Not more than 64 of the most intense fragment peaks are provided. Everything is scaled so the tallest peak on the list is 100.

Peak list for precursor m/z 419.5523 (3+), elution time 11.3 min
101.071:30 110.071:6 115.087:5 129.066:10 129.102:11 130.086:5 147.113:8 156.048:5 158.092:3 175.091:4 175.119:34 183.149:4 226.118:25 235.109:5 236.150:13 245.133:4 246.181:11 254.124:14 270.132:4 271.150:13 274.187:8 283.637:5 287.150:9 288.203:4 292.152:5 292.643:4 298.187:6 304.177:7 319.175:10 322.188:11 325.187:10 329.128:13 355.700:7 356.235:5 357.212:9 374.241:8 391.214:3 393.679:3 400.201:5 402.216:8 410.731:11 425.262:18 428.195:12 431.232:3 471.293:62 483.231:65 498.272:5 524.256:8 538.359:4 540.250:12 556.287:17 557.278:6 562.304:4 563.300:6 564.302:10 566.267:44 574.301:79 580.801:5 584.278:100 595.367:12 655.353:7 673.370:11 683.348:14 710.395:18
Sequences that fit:
- NRPDTVCPQVK	99%
Elemental formula: C52H89N17O17S | Mass error: +0.6 ppm | Explained intensity: 68% | Bonds covered: 8 of 10 | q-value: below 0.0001 | Protein: Branched-chain-amino-acid aminotransferase (ilvE, B2UQ25) | Species: Akkermansia muciniphila | Precursor neutral mass: 1255.635 Da
Peak annotations: 584.278 -> b_5, 574.301 -> y_5, 483.231 -> b_4, 471.293 -> y_4, 566.267 -> b_5-18, 101.071 -> Imm-Q, 226.118 -> internal PQ, 556.287 -> a_5, 254.124 -> b_2-17, 683.348 -> b_6, 329.128 -> internal CPQ, 271.150 -> b_2, 236.150 -> y_4^2, 428.195 -> internal VCPQ, 129.102 -> y_1-18, 246.181 -> y_2, 673.370 -> y_6, 325.187 -> internal PQV, 357.212 -> y_3-17, 147.113 -> y_1, 374.241 -> y_3, 655.353 -> a_6, 557.278 -> y_5-17, 130.086 -> y_1-17, 283.637 -> b_5-18^2, 292.643 -> b_5^2, 393.679 -> b_7^2

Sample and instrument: The sample originates from Akkermansia muciniphila ATCC BAA-835. Sample conditions: strain: MucT (ATCC BAA-835); material: cells; medium: basal medium; treatment: vehicle control; time: 21 h. Cleaved with trypsin. Fragmentation was carried out by HCD, with Orbitrap Exploris 480 as the instrument.